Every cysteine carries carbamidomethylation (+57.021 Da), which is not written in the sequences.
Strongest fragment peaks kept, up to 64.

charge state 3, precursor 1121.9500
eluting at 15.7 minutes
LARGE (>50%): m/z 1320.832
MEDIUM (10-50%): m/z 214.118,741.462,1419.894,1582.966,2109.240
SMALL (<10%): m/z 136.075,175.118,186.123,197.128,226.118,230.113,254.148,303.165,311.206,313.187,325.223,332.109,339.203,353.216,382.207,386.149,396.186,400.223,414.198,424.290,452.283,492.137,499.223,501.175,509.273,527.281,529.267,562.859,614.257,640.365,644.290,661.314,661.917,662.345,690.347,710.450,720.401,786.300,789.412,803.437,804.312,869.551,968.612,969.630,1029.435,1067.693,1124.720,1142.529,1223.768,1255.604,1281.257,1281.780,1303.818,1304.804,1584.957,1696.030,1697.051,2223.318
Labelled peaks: 175.118 is y1, 741.462 is y7, 869.551 is y8, 968.612 is y9, 1067.693 is y10, 1124.720 is y11, 562.859 is y11++, 1223.768 is y12, 1320.832 is y13, 1419.894 is y14, 710.450 is y14++, 1582.966 is y15, 1696.030 is y16, 2109.240 is y20, 214.118 is b2, 313.187 is b3, 400.223 is b4, 529.267 is b5, 644.290 is b6, 804.312 is b7, 1029.435 is b9, 1142.529 is b10, 1255.604 is b11, 1303.818 is y13-NH3, 382.207 is b4-H2O, 786.300 is b7-H2O, 186.123 is a2, 197.128 is VP internal, 226.118 is PQ internal, 230.113 is TQ internal, 254.148 is PVG internal, 325.223 is VKP internal, 332.109 is SED internal, 339.203 is PQI internal, 353.216 is VPVG internal, 386.149 is CPQ internal, 414.198 is PSTQ internal, 424.290 is VVKP internal, 452.283 is PQIL internal, 492.137 is SEDC internal, 501.175 is DCPQ internal, 527.281 is PSTQI internal, 690.347 is PSTQIY internal, 136.075 is Imm-Y
Match: VNVSEDCPQILPSTQIYVPVGVVKPITLAAR
Probability correct: 0.99
Mods: only the fixed ones
Calculated mass: 3362.8272 Da
Backbone bonds with an ion: 20 of 30
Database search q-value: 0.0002
Measured neutral mass: 3362.828 Da

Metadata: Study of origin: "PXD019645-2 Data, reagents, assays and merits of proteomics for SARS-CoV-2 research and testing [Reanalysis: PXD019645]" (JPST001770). Enzymatic digestion was performed using trypsin. Acquisition instrument: Orbitrap Fusion Lumos.